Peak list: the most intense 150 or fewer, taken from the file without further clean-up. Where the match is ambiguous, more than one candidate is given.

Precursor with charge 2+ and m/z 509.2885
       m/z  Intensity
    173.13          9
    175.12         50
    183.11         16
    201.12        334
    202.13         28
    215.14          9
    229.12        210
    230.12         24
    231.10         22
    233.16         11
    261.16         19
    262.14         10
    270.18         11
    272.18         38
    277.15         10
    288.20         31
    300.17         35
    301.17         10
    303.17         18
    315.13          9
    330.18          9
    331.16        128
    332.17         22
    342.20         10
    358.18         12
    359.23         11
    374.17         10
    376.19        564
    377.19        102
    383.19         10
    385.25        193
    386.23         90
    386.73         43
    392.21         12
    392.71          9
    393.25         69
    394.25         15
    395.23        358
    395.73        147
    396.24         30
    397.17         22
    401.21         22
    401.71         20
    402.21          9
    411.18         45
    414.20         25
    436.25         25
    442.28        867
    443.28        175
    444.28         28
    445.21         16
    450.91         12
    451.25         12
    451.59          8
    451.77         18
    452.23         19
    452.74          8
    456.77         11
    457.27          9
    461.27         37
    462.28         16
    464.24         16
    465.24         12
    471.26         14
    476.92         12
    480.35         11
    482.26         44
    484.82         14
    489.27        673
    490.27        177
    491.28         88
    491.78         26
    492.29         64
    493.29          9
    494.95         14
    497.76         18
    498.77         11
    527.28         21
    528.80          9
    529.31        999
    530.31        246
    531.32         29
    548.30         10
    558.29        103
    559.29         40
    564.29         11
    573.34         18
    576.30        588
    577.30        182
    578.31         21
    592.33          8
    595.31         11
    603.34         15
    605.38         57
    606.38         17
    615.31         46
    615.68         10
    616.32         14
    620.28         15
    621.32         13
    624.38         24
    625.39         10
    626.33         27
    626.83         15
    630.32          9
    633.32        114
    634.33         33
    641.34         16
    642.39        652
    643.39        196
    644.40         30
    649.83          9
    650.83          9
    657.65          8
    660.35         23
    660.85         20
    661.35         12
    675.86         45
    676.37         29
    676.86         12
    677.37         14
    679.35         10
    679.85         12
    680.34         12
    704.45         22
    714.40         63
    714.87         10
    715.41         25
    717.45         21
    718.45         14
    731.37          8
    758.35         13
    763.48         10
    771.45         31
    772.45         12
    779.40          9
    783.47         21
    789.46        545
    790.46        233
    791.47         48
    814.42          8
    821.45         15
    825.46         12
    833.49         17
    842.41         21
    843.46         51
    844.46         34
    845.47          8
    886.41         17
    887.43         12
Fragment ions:
175.12  y1 +R
288.20  y2 +I
385.25  y3 +P
442.28  y4 +G
529.31  y5 +S
642.39  y6 +L
789.46  y7 +F
395.23  y7++
229.12  b2 +DL
376.19  b3 +F
489.27  b4 +L
576.30  b5 +S
633.32  b6 +G
843.46  b8 +PI
624.38  y6-H2O
771.45  y7-H2O
386.23  y7-H2O++
358.18  b3-H2O
471.26  b4-H2O
558.29  b5-H2O
615.31  b6-H2O
825.46  b8-H2O
201.12  a2
461.27  a4
233.16  int. LF-CO
261.16  int. LF
202.13  a2 13C
230.12  b2 13C
377.19  b3 13C
386.73  y7-H2O++ 13C
395.73  y7++ 13C
396.24  y7++ 13C2
443.28  y4 13C
444.28  y4 13C2
462.28  a4 13C
490.27  b4 13C
491.28  b4 13C2
530.31  y5 13C
559.29  b5-H2O 13C
577.30  b5 13C
578.31  b5 13C2
616.32  b6-H2O 13C
625.39  y6-H2O 13C
634.33  b6 13C
643.39  y6 13C
644.40  y6 13C2
790.46  y7 13C
791.47  y7 13C2
844.46  b8 13C
Best hit: DLFLSGPIR - confident, 99%
PTMs: none
Calculated monoisotopic mass: 1016.5655 Da
Precursor mass error: -3.0 ppm
Share of listed intensity explained: 82%
Cleavages seen: 7 of 8
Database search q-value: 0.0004
Measured neutral mass: 1016.562 Da

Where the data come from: The proteins were cleaved with trypsin. The instrument in this experiment was LTQ Orbitrap Velos; ions were fragmented by CID.